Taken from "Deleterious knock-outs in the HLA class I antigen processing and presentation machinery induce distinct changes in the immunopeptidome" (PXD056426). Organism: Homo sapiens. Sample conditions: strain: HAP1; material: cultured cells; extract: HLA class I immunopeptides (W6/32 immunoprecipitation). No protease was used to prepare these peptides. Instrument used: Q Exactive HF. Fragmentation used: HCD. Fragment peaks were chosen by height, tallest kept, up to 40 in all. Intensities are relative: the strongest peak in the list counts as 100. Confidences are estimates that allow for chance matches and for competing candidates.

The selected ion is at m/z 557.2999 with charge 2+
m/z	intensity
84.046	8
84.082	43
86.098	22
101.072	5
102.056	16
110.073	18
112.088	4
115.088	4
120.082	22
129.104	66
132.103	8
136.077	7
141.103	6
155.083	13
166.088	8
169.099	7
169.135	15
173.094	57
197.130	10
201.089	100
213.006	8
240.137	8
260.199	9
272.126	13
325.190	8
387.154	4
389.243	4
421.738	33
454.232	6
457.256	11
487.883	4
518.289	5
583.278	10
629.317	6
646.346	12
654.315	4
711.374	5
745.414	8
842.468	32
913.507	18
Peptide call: AEAPVQEEKL
Probability: 99%
Chemical formula: C48H80N12O18
Monoisotopic mass: 1112.5714 Da
Precursor mass error: +12.5 ppm
Explained intensity: 74%
Cleavages seen: 8 of 9
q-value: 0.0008
Taxon: Homo sapiens
Neutral mass: 1112.585 Da
Order not fixed by the main ion series: A1-E2
Peak labels:
m/z 132.103: y1 +L
m/z 260.199: y2 +K
m/z 389.243: y3 +E
m/z 518.289: y4 +E
m/z 646.346: y5 +Q
m/z 745.414: y6 +V
m/z 842.468: y7 +P
m/z 421.738: y7++
m/z 913.507: y8 +A
m/z 457.256: y8++
m/z 201.089: b2 +AE
m/z 272.126: b3 +A
m/z 629.317: y5-NH3
m/z 173.094: a2
m/z 141.103: internal AP-CO
m/z 169.099: internal AP
m/z 169.135: internal PV-CO
m/z 197.130: internal PV
m/z 325.190: internal PVQ
m/z 387.154: internal QEE
m/z 454.232: internal PVQE
m/z 583.278: internal PVQEE
m/z 711.374: internal PVQEEK
m/z 84.046: immonium E-H2O
m/z 84.082: immonium K-NH3
m/z 86.098: immonium L/I
m/z 101.072: immonium Q
m/z 102.056: immonium E